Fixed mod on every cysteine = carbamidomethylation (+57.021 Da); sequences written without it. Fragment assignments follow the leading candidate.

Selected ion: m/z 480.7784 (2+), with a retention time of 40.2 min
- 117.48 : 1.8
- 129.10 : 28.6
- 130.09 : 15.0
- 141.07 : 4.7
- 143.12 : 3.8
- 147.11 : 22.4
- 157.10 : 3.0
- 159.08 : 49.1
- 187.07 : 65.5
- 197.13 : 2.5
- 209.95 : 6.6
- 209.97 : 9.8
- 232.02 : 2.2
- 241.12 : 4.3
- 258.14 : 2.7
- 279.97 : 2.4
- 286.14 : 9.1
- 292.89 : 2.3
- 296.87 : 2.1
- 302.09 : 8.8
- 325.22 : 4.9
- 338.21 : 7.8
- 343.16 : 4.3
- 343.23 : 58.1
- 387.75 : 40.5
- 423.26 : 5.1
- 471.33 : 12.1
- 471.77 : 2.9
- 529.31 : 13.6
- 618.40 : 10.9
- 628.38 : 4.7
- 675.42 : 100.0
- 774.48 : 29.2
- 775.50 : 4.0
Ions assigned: 147.11 [y1] | 343.23 [y3] | 471.33 [y4] | 618.40 [y5] | 675.42 [y6] | 338.21 [y6²⁺] | 774.48 [y7] | 387.75 [y7²⁺] | 423.26 [y8²⁺] | 187.07 [b2] | 286.14 [b3] | 343.16 [b4] | 129.10 [y1-H2O] | 130.09 [y1-NH3] | 325.22 [y3-H2O] | 159.08 [a2] | 258.14 [a3] | 471.77 [precursor-H2O²⁺] | 157.10 [int VG] | 197.13 [int PV]
Top hit: DAVGFKPVK (confidence 99%)
Modified residues: none
Mass error: -1.8 ppm
Matched intensity: 87%
Backbone bonds with an ion: 7 of 8
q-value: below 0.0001
Protein: Peptidase M13 (BSQ49_11725, A0A3Q8CTP1)
Protein positions: 85-93
Taxon: Liquorilactobacillus hordei
Residues whose order the peaks leave open: P7-V8

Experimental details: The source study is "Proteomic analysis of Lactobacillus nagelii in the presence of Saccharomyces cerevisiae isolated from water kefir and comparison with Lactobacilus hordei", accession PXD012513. The sample: organism: Liquorilactobacillus hordei; strain: TMW 1.1822; material: whole culture cells; treatment: none (single culture); time: 10 hour; medium: water kefir medium. Proteins were cut into peptides with trypsin. How were the spectra acquired? On Q Exactive HF, using HCD.